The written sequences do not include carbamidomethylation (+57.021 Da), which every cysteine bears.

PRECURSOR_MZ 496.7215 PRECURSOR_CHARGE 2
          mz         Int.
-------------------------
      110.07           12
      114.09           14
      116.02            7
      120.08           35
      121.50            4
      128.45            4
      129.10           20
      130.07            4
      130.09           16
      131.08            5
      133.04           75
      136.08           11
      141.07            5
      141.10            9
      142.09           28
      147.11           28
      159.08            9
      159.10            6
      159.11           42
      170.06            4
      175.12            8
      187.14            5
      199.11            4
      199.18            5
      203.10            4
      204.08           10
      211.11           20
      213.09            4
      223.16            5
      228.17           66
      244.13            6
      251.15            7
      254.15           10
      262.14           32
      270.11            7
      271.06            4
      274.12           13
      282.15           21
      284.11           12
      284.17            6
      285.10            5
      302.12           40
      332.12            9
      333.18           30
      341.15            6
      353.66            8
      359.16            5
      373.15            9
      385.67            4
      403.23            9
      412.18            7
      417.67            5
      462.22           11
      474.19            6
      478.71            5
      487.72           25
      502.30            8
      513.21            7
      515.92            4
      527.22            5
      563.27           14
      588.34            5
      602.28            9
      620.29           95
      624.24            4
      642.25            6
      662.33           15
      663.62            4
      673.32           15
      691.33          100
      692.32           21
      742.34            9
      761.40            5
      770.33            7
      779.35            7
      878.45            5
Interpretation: [Formyl]-LCAGTEADK
Posterior probability: 90%
Mods: formylation on the N-terminus | Chemical formula: C39H65N11O17S | Monoisotopic mass: 991.4281 Da | Cleavages seen: 8 of 8 | From protein: Lactotransferrin (LTF, O77811) | Position in protein: 178-186 | Species: Equus caballus
Assigned peaks: 114.09 -> a1, 129.10 -> y1-H2O, 130.09 -> y1-NH3, 131.08 -> GT-CO internal, 133.04 -> immonium C(cam), 141.07 -> GT-H2O internal, 142.09 -> b1, 147.11 -> y1, 159.08 -> GT internal, 244.13 -> y2-H2O, 262.14 -> y2, 274.12 -> a2, 284.11 -> b2-H2O, 302.12 -> b2, 333.18 -> y3, 359.16 -> AGTE internal, 373.15 -> b3, 417.67 -> y8-NH3(2+), 462.22 -> y4, 487.72 -> precursor-H2O(2+), 513.21 -> b5-H2O, 563.27 -> y5, 602.28 -> y6-H2O, 620.29 -> y6, 673.32 -> y7-H2O, 691.33 -> y7

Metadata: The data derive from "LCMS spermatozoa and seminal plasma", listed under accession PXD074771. organism=Equus caballus. Recorded for this sample: material: spermatozoa (semen pellet). The protease used was trypsin. Fragmentation: HCD; instrument: Q Exactive HF.